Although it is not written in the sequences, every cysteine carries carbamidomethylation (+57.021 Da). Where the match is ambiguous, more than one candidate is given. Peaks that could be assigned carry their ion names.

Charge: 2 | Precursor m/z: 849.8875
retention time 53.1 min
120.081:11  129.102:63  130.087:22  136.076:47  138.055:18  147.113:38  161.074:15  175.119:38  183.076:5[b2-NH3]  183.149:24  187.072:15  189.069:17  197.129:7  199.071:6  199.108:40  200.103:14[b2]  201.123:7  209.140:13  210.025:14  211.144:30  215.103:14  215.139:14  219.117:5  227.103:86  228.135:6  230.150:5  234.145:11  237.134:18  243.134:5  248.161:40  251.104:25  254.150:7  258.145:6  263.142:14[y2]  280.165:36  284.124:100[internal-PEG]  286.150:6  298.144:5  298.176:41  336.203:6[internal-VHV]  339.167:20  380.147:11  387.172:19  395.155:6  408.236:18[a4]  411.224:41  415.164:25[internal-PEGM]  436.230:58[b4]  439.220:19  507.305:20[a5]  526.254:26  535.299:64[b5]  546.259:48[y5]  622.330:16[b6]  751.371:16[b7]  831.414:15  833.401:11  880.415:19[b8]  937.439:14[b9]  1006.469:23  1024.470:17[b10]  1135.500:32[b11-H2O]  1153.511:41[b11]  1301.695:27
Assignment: AQVHVSEEGSEPEGML (0.99)
PTMs: none | Mass error: +2.2 ppm | Share of listed intensity explained: 35% | Bond coverage: 10 of 15 | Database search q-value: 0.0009

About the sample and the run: Proteolysis was carried out with trypsin. The instrument used was Q Exactive.